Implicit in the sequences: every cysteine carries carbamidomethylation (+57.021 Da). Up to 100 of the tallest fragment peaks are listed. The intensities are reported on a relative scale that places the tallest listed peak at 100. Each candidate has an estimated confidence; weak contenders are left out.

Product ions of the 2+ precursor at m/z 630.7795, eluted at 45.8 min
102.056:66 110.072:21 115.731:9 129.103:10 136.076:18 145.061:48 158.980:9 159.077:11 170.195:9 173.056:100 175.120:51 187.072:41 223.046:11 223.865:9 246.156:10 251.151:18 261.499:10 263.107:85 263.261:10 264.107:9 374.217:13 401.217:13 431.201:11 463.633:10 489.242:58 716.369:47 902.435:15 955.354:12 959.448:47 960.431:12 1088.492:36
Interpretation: [+43.0058]-EEGGENLDQAR (prob. 0.99)
PTMs: carbamylation on the N-terminus; Elemental formula: C48H77N17O23; Calculated monoisotopic mass: 1259.5378 Da; Intensity explained: 66%; From protein: Annexin A6 (ANXA6, P08133); Taxon: Homo sapiens; Measured neutral mass: 1259.544 Da
Peak identities: 102.056 = E immonium | 145.061 = a1 | 159.077 = internal-EG-CO | 173.056 = b1 | 175.120 = y1 | 187.072 = internal-EG | 246.156 = y2 | 374.217 = y3 | 489.242 = y4 | 716.369 = y6 | 902.435 = y8 | 959.448 = y9 | 1088.492 = y10

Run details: Sampled organism(s): Homo sapiens. Protein cleavage by trypsin. Fragmentation = HCD.